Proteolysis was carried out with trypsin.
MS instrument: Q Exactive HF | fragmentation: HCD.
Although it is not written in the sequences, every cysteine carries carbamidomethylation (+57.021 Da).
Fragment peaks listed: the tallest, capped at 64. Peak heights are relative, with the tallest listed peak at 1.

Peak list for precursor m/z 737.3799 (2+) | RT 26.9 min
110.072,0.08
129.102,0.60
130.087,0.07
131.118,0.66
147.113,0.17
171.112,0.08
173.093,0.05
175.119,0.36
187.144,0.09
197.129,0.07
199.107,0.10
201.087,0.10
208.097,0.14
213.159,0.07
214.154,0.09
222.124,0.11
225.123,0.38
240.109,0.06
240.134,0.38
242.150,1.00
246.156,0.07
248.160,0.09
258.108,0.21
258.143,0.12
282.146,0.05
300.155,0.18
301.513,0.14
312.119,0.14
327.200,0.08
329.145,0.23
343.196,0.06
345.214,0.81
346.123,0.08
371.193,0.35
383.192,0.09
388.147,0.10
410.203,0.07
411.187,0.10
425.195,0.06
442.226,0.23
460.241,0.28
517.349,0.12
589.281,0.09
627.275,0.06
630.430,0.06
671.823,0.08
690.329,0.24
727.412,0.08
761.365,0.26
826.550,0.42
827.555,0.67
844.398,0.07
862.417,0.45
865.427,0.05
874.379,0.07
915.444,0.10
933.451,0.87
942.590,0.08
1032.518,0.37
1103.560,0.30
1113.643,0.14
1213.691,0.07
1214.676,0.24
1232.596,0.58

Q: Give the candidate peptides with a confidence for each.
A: LQEAVATATEDPTK
Probability: 0.99
Other contenders: nothing close

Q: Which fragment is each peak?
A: {"129.102": "y1-H2O", "130.087": "y1-NH3", "147.113": "y1", "171.112": "int AV", "173.093": "int AT", "199.107": "int PT", "201.087": "int EA", "214.154": "a2", "225.123": "b2-NH3", "242.150": "b2", "248.160": "y2", "258.108": "int QE", "282.146": "int EAV-H2O", "300.155": "int EAV", "327.200": "y3-H2O", "329.145": "int QEA", "343.196": "a3", "345.214": "y3", "346.123": "int TED", "371.193": "b3", "442.226": "b4", "460.241": "y4", "589.281": "y5", "671.823": "y13-H2O^2", "690.329": "y6", "761.365": "y7", "844.398": "y8-H2O", "862.417": "y8", "915.444": "y9-H2O", "933.451": "y9", "1032.518": "y10", "1103.560": "y11", "1232.596": "y12"}
Likely interfering peptide: EKTGNDPVITLKR (2+, m/z 735.92): y1 175.119, b2 258.143, y4 517.349, y5 630.430, y7 826.550, y11 1213.691